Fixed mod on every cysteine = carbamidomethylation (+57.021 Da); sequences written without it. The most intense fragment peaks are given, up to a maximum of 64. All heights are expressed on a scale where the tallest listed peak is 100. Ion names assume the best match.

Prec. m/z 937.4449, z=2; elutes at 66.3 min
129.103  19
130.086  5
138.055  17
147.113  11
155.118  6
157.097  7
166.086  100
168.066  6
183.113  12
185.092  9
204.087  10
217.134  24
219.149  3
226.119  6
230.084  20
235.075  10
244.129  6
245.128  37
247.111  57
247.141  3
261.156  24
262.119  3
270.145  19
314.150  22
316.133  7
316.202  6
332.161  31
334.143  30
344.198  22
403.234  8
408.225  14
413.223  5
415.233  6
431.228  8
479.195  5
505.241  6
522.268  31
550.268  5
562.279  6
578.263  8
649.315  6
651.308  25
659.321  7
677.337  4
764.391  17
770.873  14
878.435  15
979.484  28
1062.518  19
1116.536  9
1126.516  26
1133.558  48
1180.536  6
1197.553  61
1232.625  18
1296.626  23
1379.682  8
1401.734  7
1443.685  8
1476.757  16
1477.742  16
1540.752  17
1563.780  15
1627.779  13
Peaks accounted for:
147.113 → y1+
261.156 → y2+
408.225 → y3+
522.268 → y4+
651.308 → y5+
764.391 → y6+
878.435 → y7+
979.484 → y8+
1126.516 → y9+
1197.553 → y10+
1296.626 → y11+
1443.685 → y12+
1540.752 → y13+
770.873 → y13++
1627.779 → y14+
247.111 → b2+
334.143 → b3+
578.263 → b5+
677.337 → b6+
129.103 → y1-H2O+
130.086 → y1-NH3+
244.129 → y2-NH3+
505.241 → y4-NH3+
1062.518 → y9-CH4SO+
1133.558 → y10-CH4SO+
1180.536 → y10-NH3+
1232.625 → y11-CH4SO+
1563.780 → y14-CH4SO+
183.113 → b2-CH4SO+
270.145 → b3-CH4SO+
316.133 → b3-H2O+
659.321 → b6-H2O+
550.268 → a5+
157.097 → internal-SP-CO
185.092 → internal-SP
217.134 → internal-PF-CO
235.075 → internal-M[Oxidation]S
245.128 → internal-PF
262.119 → internal-NF
314.150 → internal-SPF-H2O
332.161 → internal-SPF
344.198 → internal-PFV
415.233 → internal-PFVA
431.228 → internal-SPFV
479.195 → internal-M[Oxidation]SPF
Proposed sequence: VM[Oxidation]SPFVAM[Oxidation]TNIENFNK
How sure: high, 99%
Modified residues: oxidation on M2 and oxidation on M8; Theoretical neutral mass: 1872.8750 Da; Mass error: +0.1 ppm; Matched intensity: 76%; Backbone bonds with an ion: 14 of 15; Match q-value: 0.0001; Source protein: Calponin-homology (CH) domain-containing protein (DPMN_010357, A0A9D4S1G5); Species: Dreissena polymorpha; Order not shown by the fragments: V1-M2

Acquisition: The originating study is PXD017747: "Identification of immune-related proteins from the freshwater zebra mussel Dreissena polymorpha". Species: Dreissena polymorpha. Digested with trypsin. Data acquired on Q Exactive HF.